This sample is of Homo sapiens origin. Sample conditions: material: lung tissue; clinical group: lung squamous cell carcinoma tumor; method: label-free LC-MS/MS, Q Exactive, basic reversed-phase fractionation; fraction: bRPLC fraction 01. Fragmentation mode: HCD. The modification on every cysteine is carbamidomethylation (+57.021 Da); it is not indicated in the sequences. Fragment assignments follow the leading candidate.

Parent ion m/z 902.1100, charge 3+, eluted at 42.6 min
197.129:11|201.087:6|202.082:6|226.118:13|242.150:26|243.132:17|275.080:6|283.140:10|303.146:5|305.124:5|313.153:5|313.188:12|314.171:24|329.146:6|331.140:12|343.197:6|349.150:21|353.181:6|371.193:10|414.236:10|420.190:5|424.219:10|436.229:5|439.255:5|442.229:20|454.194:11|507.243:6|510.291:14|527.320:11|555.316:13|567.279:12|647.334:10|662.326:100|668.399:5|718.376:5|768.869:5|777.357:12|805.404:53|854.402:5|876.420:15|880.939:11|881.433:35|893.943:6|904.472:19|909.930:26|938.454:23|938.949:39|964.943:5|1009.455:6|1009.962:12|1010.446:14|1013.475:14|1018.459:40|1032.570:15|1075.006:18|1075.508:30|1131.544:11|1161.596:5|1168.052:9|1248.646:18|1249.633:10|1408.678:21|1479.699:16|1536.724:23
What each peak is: y5 = 647.334, y6 = 718.376, y7 = 805.404, y8 = 904.472, y9 = 1032.570, y10 = 1161.596, y11 = 1248.646, y12 = 1408.678, y13 = 1479.699, y14 = 1536.724, y14++ = 768.869, y16++ = 881.433, y17++ = 909.930, y18++ = 938.454, y19++ = 1018.459, y20++ = 1075.006, y21++ = 1131.544, b3 = 242.150, b4 = 371.193, b5 = 442.229, b6 = 555.316, b7 = 668.399, y2-H2O = 243.132, y19-H2O++ = 1009.455, y19-NH3++ = 1009.962, b4-H2O = 353.181, b5-H2O = 424.219, a4 = 343.197, a5 = 414.236, a6 = 527.320, internal EA = 201.087, internal PQ = 226.118, internal CGG = 275.080, internal GPQ = 283.140, internal ALE = 314.171, internal LCG = 331.140, y18++ iso1 = 938.949, y20++ iso1 = 1075.508
Ranked matches: {"GALEALLCGGPQGACSEKVSATREEL via the M+1 peak": "probable"}
PTMs: only the fixed ones
Formula: C111H187N33O41S2
Intensity explained: 66%
Stretches of unproven order: G1-L3, P11-Q12, T22-L26